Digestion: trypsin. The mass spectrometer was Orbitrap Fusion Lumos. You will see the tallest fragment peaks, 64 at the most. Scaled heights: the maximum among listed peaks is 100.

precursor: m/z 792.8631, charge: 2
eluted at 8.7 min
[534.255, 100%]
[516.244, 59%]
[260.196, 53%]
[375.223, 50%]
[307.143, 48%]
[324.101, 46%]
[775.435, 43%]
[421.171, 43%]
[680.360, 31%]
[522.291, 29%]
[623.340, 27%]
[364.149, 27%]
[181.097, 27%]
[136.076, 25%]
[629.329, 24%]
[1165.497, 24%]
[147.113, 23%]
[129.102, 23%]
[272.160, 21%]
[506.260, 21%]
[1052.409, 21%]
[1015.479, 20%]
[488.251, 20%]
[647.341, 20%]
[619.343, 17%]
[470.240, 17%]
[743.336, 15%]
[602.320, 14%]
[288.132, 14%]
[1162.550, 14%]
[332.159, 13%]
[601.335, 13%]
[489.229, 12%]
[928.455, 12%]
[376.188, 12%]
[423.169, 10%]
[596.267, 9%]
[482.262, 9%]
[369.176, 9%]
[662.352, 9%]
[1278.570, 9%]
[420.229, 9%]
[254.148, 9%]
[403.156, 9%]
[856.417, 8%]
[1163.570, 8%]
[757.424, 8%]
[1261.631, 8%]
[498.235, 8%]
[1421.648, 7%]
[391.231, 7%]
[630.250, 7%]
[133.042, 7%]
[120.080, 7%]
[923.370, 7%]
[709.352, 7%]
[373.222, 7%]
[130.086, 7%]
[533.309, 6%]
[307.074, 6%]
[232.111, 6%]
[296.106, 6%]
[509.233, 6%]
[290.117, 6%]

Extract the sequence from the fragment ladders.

For precursor m/z 792.8631 and charge 2+: neutral mass 1583.712 Da.

y ladder as read from the C-terminus, with water plus a proton (19.018) as the base:
y1 147.113: +128.095 = K
y2 307.143: +160.030 = C(+57.02)
y3 420.229: +113.086 = L/I
y4 533.309: +113.080 = L/I
y5 662.352: +129.043 = E
y7 928.455: +266.103 = a gap (could be E + H, in either order)
y8 1015.479: +87.024 = S
y9 1162.550: +147.071 = F
y10 1261.631: +99.081 = V
y11 1421.648: +160.017 = C(+57.02)
Whole peptide (MH+) minus the last y ion: 163.07 = Y

The b-ion series, read from the N-terminus, with a start of 1.007 (one proton):
b2 324.101: +323.094 = a gap (could be C(+57.02) + Y, in either order)
b3 423.169: +99.068 = V
b? 923.370: +500.201 = unidentified residues
b? 1052.409: +129.039 = E
b? 1165.497: +113.088 = L/I
b? 1278.570: +113.073 = L/I
Delta (MH+ - H2O - last b): 288.14 = a gap (could be C(+57.02) + K, in either order)

Result: YC(cam)VFS[266.103]ELLC(cam)K, incomplete where a mass is shown. L is written for L/I.

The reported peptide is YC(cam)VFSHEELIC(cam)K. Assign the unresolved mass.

266.103 Da is HE, whose residues add up to 266.102.
Total: 1583.711 Da calculated, 1583.712 Da from the precursor.

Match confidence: 0.99
Assignments: 120.080 = immonium F, 129.102 = y1-H2O, 130.086 = y1-NH3, 133.042 = immonium C(cam), 136.076 = immonium Y, 147.113 = y1, 290.117 = y2-NH3, 296.106 = a2, 307.143 = y2, 324.101 = b2, 420.229 = y3, 423.169 = b3, 509.233 = int HEEL, 516.244 = int ELIC(cam), 533.309 = y4, 662.352 = y5, 923.370 = b7, 928.455 = y7, 1015.479 = y8, 1052.409 = b8, 1162.550 = y9, 1165.497 = b9, 1261.631 = y10, 1278.570 = b10, 1421.648 = y11